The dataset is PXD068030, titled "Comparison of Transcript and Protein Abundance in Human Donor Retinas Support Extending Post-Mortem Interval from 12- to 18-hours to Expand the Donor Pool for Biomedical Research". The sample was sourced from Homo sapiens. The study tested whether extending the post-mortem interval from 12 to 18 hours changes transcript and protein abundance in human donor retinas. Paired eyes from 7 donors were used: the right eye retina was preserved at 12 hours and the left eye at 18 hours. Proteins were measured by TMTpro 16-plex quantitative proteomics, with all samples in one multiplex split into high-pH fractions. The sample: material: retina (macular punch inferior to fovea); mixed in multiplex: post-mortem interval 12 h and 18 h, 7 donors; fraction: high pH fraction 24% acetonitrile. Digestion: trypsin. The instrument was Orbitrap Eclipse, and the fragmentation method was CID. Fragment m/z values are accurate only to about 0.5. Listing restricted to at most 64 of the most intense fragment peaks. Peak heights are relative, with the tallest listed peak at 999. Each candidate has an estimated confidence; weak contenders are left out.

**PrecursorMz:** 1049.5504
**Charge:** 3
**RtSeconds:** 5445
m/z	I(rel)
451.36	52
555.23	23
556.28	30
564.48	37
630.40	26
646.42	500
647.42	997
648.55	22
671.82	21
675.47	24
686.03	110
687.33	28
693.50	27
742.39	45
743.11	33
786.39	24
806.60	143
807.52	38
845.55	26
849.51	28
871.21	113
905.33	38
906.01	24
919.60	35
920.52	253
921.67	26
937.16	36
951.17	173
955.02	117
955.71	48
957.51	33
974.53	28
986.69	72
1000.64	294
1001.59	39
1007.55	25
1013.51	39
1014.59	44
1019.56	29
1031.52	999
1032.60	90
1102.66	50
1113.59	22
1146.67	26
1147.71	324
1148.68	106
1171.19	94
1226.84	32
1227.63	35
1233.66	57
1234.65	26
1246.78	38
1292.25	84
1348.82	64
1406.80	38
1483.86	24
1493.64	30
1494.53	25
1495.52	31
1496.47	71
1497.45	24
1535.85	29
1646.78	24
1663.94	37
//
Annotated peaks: y1 451.36, y2 564.48, a3 647.42, b10²⁺ 686.03, y3 693.50, b11²⁺ 742.39, y4 806.60, y4 13C 807.52, b5 845.55, b13²⁺ 871.21, b14²⁺ 951.17, b6 974.53, b15²⁺ 1000.64, b7 1031.52, b8 1102.66, b17²⁺ 1113.59, y7 1147.71, y7 13C 1148.68, b18²⁺ 1171.19, b9 1233.66, b9 13C 1234.65, y8 1246.78, b20²⁺ or y20-H2O²⁺ 1292.25, b21²⁺ 1348.82, y9 1406.80, b11 1483.86, y10 1535.85, y11 1663.94
Possible identities:
1) [+304.2071]-IQEAVEGAMHIQEC[+57.0215]VPEDLELK[+304.2071], probability 0.99
Modifications: a TMTpro tag on the N-terminus, carbamidomethylation on C14 and a TMTpro tag on K22
Elemental formula: C124[13C]14H226N30[15N]4O44S2
Calculated monoisotopic mass: 3145.6285 Da
Precursor error: +0.3 ppm
Explained intensity: 67%
Cleavages seen: 16 of 21
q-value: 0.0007
Protein: Lambda-crystallin homolog (CRYL1, Q9Y2S2)
Position in protein: 81-102
Cleavage: one end was not made by the enzyme
Order not fixed by the main ion series: I1-V5, P16-E17